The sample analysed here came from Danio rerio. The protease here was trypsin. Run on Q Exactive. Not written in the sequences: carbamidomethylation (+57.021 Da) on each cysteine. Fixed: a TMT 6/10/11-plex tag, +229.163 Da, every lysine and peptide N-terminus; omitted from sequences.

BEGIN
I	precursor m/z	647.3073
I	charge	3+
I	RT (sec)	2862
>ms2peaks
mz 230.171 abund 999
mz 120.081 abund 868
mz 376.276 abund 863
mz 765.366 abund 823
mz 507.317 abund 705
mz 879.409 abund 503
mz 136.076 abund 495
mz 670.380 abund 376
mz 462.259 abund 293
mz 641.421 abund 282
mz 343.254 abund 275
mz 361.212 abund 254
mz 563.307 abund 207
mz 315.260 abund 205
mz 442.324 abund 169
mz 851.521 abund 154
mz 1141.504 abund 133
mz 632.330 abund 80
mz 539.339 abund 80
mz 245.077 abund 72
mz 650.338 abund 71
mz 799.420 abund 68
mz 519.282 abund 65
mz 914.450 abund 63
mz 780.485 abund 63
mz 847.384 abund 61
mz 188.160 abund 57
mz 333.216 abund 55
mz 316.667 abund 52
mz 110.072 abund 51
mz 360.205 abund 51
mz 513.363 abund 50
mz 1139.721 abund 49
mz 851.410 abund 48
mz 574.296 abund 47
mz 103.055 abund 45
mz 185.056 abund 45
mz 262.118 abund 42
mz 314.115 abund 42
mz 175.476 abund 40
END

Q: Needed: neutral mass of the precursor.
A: 1938.900 Da = 3 × (m/z − 1.00728).

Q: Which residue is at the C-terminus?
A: K, lysine.

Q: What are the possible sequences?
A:
  MTTSDNFDEYMK (very high, 99%)

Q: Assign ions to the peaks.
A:
| m/z | ion |
|---|---|
| 120.081 | imm(F) |
| 136.076 | imm(Y) |
| 230.171 | tag ion |
| 245.077 | int DE |
| 262.118 | int NF |
| 333.216 | a1 |
| 361.212 | b1 |
| 376.276 | y1 |
| 462.259 | b2 |
| 507.317 | y2 |
| 563.307 | b3 |
| 632.330 | b4-H2O |
| 650.338 | b4 |
| 670.380 | y3 |
| 765.366 | b5 |
| 799.420 | y4 |
| 851.410 | a6 |
| 879.409 | b6 |
| 914.450 | y5 |
| 1141.504 | b8 |

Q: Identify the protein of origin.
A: Fatty acid binding protein 11a (fabp4a, Q66I80), residues 11 to 22.

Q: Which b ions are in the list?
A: b1, b2, b3, b4, b5, b6 and b8.

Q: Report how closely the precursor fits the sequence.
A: Theoretical m/z 647.3109; mass error -5.6 ppm.

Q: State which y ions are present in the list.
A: y1, y2, y3, y4 and y5.